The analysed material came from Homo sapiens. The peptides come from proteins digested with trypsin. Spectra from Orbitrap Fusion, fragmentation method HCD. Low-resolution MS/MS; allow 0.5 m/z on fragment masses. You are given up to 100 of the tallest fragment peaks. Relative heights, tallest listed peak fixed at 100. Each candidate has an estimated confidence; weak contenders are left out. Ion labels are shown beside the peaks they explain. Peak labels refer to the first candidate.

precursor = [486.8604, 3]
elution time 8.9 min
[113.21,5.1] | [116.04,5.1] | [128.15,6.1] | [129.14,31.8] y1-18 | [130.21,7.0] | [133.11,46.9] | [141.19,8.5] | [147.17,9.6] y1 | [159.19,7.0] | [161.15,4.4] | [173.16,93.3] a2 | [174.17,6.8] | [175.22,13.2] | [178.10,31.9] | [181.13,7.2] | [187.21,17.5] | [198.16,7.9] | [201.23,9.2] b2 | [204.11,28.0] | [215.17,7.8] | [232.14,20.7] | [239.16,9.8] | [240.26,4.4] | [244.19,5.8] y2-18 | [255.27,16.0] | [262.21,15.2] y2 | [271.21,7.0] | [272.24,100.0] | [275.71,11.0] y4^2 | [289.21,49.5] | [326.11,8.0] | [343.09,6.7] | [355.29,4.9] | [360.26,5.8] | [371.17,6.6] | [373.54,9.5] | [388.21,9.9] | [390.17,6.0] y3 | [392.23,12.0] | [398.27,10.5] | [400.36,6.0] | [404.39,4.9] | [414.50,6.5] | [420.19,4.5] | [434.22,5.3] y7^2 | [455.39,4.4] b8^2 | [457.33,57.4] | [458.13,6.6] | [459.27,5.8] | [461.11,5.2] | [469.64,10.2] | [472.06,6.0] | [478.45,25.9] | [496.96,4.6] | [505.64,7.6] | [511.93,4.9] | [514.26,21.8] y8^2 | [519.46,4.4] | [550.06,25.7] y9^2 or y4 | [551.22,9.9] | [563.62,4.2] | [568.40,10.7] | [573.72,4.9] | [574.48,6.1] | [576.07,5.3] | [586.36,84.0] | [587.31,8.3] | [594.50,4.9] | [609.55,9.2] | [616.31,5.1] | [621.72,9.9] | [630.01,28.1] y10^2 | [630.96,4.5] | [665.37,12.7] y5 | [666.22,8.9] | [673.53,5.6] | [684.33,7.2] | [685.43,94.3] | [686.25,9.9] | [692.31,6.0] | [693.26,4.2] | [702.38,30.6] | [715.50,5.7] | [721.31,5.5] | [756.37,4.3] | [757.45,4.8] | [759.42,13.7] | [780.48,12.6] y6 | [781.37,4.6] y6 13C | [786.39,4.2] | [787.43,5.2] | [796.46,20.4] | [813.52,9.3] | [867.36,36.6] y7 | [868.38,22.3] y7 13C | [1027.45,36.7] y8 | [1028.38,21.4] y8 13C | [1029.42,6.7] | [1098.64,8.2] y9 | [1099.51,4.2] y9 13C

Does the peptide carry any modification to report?
Yes, carbamidomethylation on C3, carbamidomethylation on C5 and carbamidomethylation on C9.

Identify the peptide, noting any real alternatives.
  SLC(cam)AC(cam)SDDC(cam)KDK	0.99

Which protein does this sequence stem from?
Ectonucleotide pyrophosphatase/phosphodiesterase family member 1 (ENPP1, P22413), residues 162 to 173.

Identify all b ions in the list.
b2 and b8.

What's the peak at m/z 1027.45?
m/z 1027.45 corresponds to y8, i.e. the last 8 residues (CSDDCKDK), charge 1+.

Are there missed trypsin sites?
1, located after K10.